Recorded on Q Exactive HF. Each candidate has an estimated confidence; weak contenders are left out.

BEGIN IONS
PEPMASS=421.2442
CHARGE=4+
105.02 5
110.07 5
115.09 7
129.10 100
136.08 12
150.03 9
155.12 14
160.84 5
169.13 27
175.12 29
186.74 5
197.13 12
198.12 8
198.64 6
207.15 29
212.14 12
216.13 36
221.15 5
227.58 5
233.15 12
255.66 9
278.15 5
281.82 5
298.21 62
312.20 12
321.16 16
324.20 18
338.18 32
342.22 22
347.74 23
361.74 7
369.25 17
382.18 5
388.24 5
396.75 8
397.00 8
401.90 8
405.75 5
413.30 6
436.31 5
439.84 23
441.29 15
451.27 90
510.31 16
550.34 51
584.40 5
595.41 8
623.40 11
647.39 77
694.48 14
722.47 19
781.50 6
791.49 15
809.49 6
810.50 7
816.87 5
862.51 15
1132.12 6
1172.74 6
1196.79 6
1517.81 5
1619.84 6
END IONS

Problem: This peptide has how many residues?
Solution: Number of residues: 14.

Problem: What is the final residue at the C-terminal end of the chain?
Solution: Arginine, i.e. R.

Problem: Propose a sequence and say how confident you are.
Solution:
- GRKVS[Phospho]IVSKPVLYR, very high, 99%

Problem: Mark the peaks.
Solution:
m/z 136.08: immonium Y
m/z 169.13: PV-CO internal
m/z 175.12: y1
m/z 197.13: PV internal
m/z 198.12: SK-H2O internal
m/z 212.14: b4-H2O^2
m/z 216.13: SK internal
m/z 221.15: b4^2
m/z 255.66: b5-H3PO4^2
m/z 312.20: b6-H3PO4^2
m/z 321.16: y2-NH3
m/z 324.20: y5^2
m/z 338.18: y2
m/z 342.22: b3
m/z 361.74: b7-H3PO4^2
m/z 388.24: y6^2
m/z 396.75: parent-H3PO4^4
m/z 397.00: parent-H3PO4^4 isotope
m/z 413.30: a4
m/z 441.29: b4
m/z 451.27: y3
m/z 510.31: b5-H3PO4
m/z 550.34: y4
m/z 623.40: b6-H3PO4
m/z 647.39: y5
m/z 722.47: b7-H3PO4
m/z 809.49: b8-H3PO4
m/z 862.51: y7

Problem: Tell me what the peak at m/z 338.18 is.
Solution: The signal at m/z 338.18 is annotated y2: the last 2 residues (YR), charge 1+.